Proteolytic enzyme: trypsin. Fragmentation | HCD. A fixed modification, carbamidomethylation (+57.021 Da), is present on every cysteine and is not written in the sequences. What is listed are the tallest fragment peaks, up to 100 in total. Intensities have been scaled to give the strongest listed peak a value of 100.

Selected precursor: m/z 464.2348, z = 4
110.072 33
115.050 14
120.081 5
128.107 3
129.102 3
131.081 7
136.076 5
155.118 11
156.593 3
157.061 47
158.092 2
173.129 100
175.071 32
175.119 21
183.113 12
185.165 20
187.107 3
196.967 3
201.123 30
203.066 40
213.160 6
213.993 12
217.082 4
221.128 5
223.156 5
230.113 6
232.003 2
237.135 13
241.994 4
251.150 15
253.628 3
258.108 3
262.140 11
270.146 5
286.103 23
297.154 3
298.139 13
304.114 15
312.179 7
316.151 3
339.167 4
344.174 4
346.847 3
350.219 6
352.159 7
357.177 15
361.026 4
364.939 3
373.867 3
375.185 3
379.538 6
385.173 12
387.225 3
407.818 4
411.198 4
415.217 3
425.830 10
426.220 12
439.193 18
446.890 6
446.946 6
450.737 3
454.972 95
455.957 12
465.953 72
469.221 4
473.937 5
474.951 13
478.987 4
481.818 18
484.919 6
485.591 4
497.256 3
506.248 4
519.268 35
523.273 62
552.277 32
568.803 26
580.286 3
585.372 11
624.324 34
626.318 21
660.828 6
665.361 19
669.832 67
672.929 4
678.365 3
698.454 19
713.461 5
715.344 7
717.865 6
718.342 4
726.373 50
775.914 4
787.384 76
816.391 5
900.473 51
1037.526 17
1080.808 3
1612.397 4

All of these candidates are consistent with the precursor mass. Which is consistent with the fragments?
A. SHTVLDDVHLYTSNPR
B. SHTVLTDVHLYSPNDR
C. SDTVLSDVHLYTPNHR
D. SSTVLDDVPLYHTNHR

The answer is C. Looking at matched b and y ions, we get 2 for A, 2 for B, 21 for C and 11 for D.

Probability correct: 0.99
Identified fragments: int(TV-CO) 173.13; y(6) 787.38; y(11)^2 669.83; y(4) 523.27; y(7) 900.47; y(12)^2 726.37; b(2) 203.07; y(8)^2 519.27; y(5) 624.32; imm. H 110.07; a(2) 175.07; int(TV) 201.12; y(9)^2 568.80; b(3)-H2O 286.10; y(1) 175.12; y(10)^2 626.32; int(VL-CO) 185.17; int(SDVH) 439.19; y(8) 1037.53; int(HL) 251.15; b(3) 304.11; int(VH) 237.14; int(DTV-H2O) 298.14; int(TV-H2O) 183.11; y(3) 426.22; b(4)-H2O 385.17; y(4)^2 262.14; int(DVH) 352.16; y(2) 312.18; y(11)^3 446.89; y(11)-H2O^2 660.83; y(9)^3 379.54; y(12)-NH3^2 717.87; int(VL) 213.16; int(VHL) 350.22; int(HL-CO) 223.16; imm. Y 136.08; y(4)-NH3 506.25; int(DT) 217.08; y(13)^2 775.91; int(DTV) 316.15; y(7)^2 450.74; int(VLSD) 415.22; y(2)^2 156.59; y(4)-NH3^2 253.63; y(1)-NH3 158.09